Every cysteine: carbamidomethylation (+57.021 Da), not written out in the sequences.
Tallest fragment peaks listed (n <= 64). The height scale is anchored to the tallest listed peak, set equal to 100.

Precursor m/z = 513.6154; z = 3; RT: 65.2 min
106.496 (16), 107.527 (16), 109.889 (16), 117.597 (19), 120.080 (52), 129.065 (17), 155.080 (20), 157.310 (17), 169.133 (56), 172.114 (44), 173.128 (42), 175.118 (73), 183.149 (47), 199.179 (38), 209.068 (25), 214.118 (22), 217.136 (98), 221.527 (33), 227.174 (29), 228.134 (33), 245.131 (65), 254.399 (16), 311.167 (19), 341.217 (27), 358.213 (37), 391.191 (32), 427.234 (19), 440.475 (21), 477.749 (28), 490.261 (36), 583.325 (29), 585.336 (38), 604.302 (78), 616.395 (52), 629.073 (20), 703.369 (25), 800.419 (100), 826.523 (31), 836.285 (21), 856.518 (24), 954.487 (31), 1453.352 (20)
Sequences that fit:
1. MILLNPGPVNVSER (high, 99%)
Molecular formula: C67H115N19O20S
Theoretical neutral mass: 1537.8286 Da
Mass error: -2.8 ppm
Explained intensity: 56%
Bond coverage: 9 of 13
Precursor neutral mass: 1537.824 Da
Residues the ladder does not order: M1-I2, L4-N5, P6-G7, S12-E13
Fragment ions: 155.08 [int. PG]; 175.12 [y1]; 199.18 [int. IL-CO]; 214.12 [int. VN]; 217.14 [a2]; 227.17 [int. IL]; 228.13 [int. LN]; 245.13 [b2]; 311.17 [int. PVN]; 341.22 [int. LLN]; 358.21 [b3]; 391.19 [y3]; 477.75 [y9++]; 490.26 [y4]; 585.34 [b5]; 604.30 [y5]; 703.37 [y6]; 800.42 [y7]; 954.49 [y9]

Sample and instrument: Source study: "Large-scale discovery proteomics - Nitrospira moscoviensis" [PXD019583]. Sampled organism(s): Nitrospira moscoviensis. Sample details: run type: fraction series; strain: M-1; genome: NZ_CP011801.1; material: cells; medium: NOB mineral salts medium with nitrite; setting: membrane bioreactor, steady state; extract: soluble protein fraction, high pH reversed-phase fractionated; fraction: high pH fraction 7. Digestion protease: trypsin. Measured on Q Exactive.